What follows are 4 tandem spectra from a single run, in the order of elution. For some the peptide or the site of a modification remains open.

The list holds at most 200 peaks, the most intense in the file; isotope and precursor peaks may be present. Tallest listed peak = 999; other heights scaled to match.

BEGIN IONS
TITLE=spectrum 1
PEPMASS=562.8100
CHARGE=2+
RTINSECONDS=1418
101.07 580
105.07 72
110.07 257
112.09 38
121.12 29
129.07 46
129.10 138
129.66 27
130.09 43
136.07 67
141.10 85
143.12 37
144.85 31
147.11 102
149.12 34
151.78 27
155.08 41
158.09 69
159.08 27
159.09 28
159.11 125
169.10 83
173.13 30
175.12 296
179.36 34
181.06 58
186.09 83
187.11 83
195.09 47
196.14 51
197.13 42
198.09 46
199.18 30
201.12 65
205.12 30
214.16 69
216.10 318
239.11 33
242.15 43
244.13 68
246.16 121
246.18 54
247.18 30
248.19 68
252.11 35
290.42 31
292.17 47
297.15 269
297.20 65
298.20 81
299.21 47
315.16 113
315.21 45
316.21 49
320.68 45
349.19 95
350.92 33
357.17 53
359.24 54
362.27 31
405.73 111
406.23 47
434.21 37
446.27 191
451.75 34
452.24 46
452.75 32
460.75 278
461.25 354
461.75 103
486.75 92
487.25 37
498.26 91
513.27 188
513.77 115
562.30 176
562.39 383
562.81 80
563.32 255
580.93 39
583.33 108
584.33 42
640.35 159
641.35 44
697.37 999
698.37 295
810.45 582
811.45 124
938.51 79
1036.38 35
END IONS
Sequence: no peptide assigned

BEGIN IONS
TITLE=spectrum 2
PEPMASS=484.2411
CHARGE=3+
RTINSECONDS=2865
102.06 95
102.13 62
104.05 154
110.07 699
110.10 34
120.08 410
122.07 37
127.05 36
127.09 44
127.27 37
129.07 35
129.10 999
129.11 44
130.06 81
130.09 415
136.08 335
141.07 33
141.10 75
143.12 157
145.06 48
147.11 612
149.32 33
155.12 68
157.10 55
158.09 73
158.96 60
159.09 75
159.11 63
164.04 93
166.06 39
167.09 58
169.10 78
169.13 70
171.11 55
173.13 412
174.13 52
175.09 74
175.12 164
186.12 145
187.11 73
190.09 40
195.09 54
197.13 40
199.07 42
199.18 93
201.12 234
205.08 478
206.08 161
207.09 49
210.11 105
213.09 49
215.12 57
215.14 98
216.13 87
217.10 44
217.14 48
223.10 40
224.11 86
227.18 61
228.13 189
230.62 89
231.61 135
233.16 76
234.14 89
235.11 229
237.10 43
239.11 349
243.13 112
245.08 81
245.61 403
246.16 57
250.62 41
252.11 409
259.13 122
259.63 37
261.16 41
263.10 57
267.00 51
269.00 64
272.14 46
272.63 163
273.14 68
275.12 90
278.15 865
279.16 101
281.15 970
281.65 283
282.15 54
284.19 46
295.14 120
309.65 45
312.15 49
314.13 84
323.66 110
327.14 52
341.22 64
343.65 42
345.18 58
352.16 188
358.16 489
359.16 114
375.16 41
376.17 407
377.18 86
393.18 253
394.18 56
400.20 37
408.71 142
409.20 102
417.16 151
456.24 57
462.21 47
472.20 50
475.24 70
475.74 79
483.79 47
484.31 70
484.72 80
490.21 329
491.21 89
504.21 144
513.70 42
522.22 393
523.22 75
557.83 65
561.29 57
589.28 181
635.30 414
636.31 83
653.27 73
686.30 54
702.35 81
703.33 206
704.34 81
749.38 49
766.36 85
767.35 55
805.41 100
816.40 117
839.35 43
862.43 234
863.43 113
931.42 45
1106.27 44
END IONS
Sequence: none found

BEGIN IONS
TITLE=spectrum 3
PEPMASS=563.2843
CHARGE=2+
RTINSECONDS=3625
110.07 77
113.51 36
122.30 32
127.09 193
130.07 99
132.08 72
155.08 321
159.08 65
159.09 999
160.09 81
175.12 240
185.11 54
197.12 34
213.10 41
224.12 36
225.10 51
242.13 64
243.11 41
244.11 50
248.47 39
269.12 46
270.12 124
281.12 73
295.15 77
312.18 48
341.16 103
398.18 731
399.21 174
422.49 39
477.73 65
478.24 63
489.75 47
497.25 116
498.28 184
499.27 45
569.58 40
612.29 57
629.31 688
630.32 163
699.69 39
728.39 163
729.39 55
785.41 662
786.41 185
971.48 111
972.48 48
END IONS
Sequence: (+26.02)-AGWGVMVSHR [high, 90%]
Error: -0.8 ppm
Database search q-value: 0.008
Ion assignments:
ion	m/z
H immonium	110.07
a2+	127.09
b2+	155.08
W immonium	159.09
W immonium isotope	160.09
y1+	175.12
SH internal	225.10
GW internal	244.11
y2-NH3+	295.15
y2+	312.18
b3+	341.16
b4+	398.18
y3+	399.21
y8-NH3++	477.73
y8-NH3++ isotope	478.24
b5+	497.25
y4+	498.28
y5-NH3+	612.29
y5+	629.31
y5+ isotope	630.32
y6+	728.39
y6+ isotope	729.39
y7+	785.41
y7+ isotope	786.41
y8+	971.48
y8+ isotope	972.48

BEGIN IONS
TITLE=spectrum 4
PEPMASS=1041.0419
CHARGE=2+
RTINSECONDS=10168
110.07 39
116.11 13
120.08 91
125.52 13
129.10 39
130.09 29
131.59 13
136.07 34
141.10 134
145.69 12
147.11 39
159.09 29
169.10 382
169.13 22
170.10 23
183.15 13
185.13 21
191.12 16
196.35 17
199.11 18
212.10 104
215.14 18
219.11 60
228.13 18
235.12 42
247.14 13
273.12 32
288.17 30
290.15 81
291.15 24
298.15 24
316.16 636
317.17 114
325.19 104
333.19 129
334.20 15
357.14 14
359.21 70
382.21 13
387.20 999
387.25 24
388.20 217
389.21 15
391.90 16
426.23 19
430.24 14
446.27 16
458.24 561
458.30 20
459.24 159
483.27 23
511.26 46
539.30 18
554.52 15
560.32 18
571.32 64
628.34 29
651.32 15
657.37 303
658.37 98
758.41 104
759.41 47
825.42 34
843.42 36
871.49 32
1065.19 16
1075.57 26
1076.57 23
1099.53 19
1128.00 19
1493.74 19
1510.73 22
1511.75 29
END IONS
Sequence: (+26.02)-AAFAAIGNTYGFLTPNLWK [high, 90%]
Error: -4.3 ppm
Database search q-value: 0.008
Ion assignments:
ion	m/z
F immonium	120.08
y1-H2O+	129.10
y1-NH3+	130.09
Y immonium	136.07
a2+	141.10
y1+	147.11
W immonium	159.09
b2+	169.10
b2+ isotope	170.10
AI internal	185.13
AF-CO internal	191.12
TP internal	199.11
PN internal	212.10
LT internal	215.14
AF internal	219.11
NL internal	228.13
GNT internal	273.12
a3+	288.17
AFA internal	290.15
AFA internal isotope	291.15
b3-H2O+	298.15
b3+	316.16
b3+ isotope	317.17
PNL internal	325.19
y2+	333.19
y2+ isotope	334.20
a4+	359.21
b4+	387.20
b4+ isotope	388.20
b4+ 2nd isotope	389.21
a5+	430.24
y3+	446.27
b5+	458.24
b5+ isotope	459.24
PNLW internal	511.26
y4+	560.32
b6+	571.32
b7+	628.34
y5+	657.37
y5+ isotope	658.37
y6+	758.41
y6+ isotope	759.41
b9-H2O+	825.42
y7+	871.49
y13-NH3+	1493.74

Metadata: Taxonomy: Saccharomycopsis capsularis. Cells scraped from YM agar after 24 days; Preomics iST lysis, LysC/trypsin digestion, optional iST fractionation; C18 nanoLC (60 or 180 min gradient) on Q Exactive, data-dependent top-12 HCD. Sample details: strain: NRRL Y-17639; genotype: tRNA-Leu(CAG) deletion; material: cells; treatment: sporulation condition; medium: YM agar; time: 24 days at 25 °C. Protein digestion was performed with trypsin. Instrument: Q Exactive (fragmentation by HCD).